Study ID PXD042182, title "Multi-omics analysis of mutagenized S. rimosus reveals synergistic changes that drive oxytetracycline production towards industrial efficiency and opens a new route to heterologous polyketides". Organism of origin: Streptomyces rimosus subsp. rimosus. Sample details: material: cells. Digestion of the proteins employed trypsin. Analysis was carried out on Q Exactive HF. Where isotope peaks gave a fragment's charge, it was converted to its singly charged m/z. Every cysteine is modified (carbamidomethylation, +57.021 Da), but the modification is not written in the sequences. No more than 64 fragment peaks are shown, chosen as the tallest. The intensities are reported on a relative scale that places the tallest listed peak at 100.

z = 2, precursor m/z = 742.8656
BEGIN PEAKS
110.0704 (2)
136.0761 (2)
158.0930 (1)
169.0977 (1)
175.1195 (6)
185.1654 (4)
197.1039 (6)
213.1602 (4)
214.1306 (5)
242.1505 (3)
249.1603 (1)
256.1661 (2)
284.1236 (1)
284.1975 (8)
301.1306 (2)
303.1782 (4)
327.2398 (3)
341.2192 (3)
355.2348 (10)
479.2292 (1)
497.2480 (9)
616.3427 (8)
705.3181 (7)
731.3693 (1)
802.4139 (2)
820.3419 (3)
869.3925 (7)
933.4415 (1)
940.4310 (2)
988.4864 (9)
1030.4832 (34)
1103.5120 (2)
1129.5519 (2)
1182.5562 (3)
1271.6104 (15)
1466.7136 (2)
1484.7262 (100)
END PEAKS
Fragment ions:
mz,ion
158.0930,y1-NH3
175.1195,y1
197.1039,b2-NH3
214.1306,b2
284.1236,int. PAD
303.1782,y3
497.2480,b5
616.3427,y6
731.3693,y7
802.4139,y8
869.3925,b8
940.4310,b9
988.4864,y9
1103.5120,y10
1182.5562,b11
1271.6104,y12
1484.7262,prec
Peptide candidates:
#1 GRPADWADAIEAGR - 0.99
Explained intensity: 66%; Cleavages seen: 9 of 13; Source protein: Phenylalanine--tRNA ligase beta subunit (pheT, A0ABY3ZAC5); Position in protein: 651-664; Residues the ladder does not order: G1-R2, P3-A4, I10-E11, A12-G13